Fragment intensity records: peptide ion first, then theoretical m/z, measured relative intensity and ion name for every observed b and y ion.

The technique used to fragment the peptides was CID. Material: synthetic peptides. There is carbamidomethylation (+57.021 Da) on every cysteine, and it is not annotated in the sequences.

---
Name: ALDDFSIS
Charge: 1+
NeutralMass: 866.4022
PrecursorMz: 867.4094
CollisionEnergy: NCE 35
mass_to_charge: [762.367, 649.283, 562.251, 683.288, 415.182, 796.372, 300.155, 453.234]
rel_int: [1.00, 0.38, 0.15, 0.11, 0.06, 0.06, 0.02, 0.02]
ion: ["b7", "b6", "b5", "y6", "b4", "y7", "b3", "y4"]

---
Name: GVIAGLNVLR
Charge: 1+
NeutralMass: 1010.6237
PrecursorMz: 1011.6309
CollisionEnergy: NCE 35
mass_to_charge: [724.435, 671.420, 398.240, 742.457, 511.324, 625.367, 837.519, 855.541, 387.271, 501.314, 614.398, 341.218, 954.609, 288.203]
rel_int: [1.00, 0.40, 0.37, 0.34, 0.26, 0.25, 0.25, 0.21, 0.18, 0.16, 0.11, 0.08, 0.05, 0.02]
ion: ["b8", "y6", "b5", "y7", "b6", "b7", "b9", "y8", "y3", "y4", "y5", "b4", "y9", "y2"]

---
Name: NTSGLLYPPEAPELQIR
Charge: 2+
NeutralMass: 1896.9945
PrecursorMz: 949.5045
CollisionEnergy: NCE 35
mass_to_charge: [1149.626, 749.383, 1312.690, 755.441, 826.478, 586.320, 713.390, 1052.573, 1143.568, 575.317, 1425.774, 1072.531]
rel_int: [1.00, 0.15, 0.14, 0.05, 0.04, 0.03, 0.03, 0.03, 0.03, 0.02, 0.02, 0.01]
ion: ["y10", "b7", "y11", "y6", "y7", "b6", "y12++", "y9", "b11", "y10++", "y12", "b10"]

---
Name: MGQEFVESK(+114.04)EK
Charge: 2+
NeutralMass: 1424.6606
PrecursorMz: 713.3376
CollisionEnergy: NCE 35
mass_to_charge: [734.368, 833.436, 980.505, 605.325, 1109.547, 647.817, 692.307, 518.293, 593.239, 446.170, 317.128, 821.350, 1279.562, 619.307, 575.763, 1150.520, 908.382, 276.155, 1294.627, 417.222, 490.756, 555.277, 640.285]
rel_int: [1.00, 0.93, 0.79, 0.78, 0.37, 0.30, 0.25, 0.21, 0.19, 0.18, 0.17, 0.16, 0.12, 0.10, 0.08, 0.08, 0.05, 0.04, 0.03, 0.02, 0.02, 0.01, 0.01]
ion: ["y5", "y6", "y7", "y4", "y8", "y10++", "b6", "y3", "b5", "b4", "b3", "b7", "b10", "y9++", "b9++", "b9", "b8", "y2", "y10", "y6++", "y7++", "y8++", "b10++"]

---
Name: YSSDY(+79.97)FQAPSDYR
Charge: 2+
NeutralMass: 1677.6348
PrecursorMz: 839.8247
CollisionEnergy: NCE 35
mass_to_charge: [637.294, 708.331, 1042.355, 971.318, 983.458, 338.182, 1341.515, 714.777, 1226.488, 696.191, 1428.547, 453.209, 540.241, 758.293, 1139.408, 1504.530, 843.260]
rel_int: [1.00, 0.46, 0.38, 0.19, 0.16, 0.15, 0.12, 0.08, 0.07, 0.06, 0.03, 0.02, 0.02, 0.02, 0.02, 0.02, 0.01]
ion: ["y5", "y6", "b8", "b7", "y8", "y2", "y10", "y11++", "y9", "b5", "y11", "y3", "y4", "y12++", "b9", "b12", "b6"]